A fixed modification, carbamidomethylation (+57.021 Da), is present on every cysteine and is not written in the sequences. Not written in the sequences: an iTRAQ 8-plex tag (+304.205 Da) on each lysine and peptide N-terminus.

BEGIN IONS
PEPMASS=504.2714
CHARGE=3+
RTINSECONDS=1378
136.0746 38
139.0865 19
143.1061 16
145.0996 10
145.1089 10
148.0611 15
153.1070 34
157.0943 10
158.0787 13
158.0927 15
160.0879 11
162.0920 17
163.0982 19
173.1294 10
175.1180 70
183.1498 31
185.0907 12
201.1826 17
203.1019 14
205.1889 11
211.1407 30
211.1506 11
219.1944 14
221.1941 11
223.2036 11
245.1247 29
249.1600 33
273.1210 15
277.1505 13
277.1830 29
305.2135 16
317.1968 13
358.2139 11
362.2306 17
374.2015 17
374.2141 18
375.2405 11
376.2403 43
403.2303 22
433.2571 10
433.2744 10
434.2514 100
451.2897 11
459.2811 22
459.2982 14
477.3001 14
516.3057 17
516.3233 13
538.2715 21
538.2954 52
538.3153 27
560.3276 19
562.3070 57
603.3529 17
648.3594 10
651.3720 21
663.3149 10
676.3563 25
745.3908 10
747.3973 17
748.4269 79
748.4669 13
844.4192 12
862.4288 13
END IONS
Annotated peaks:
* 175.1180 = y1 +R
* 375.2405 = y3 +IS
* 538.2954 = y4 +Y
* 651.3720 = y5 +I
* 748.4269 = y6 +P
* 434.2514 = b1 +E
* 562.3070 = b2 +Q
* 676.3563 = b3 +N
* 158.0927 = y1-NH3
* 245.1247 = y2-NH3
* 358.2139 = y3-NH3
* 745.3908 = b4-H2O
* 648.3594 = a3
* 136.0746 = immonium Y
Possible identities:
1. EQNSPIYISR (0.98)
Modifications: only the fixed ones | Chemical formula: C59[13C]7H107N18[15N]O21 | Monoisotopic mass: 1509.8094 Da | Cleavages seen: 8 of 9 | Measured neutral mass: 1509.792 Da

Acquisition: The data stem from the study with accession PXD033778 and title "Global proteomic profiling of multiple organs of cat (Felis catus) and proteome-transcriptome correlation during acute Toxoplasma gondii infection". Species sampled: Felis catus. The sample: time: 7 days post-infection. enzyme=trypsin. Instrument = TripleTOF 5600.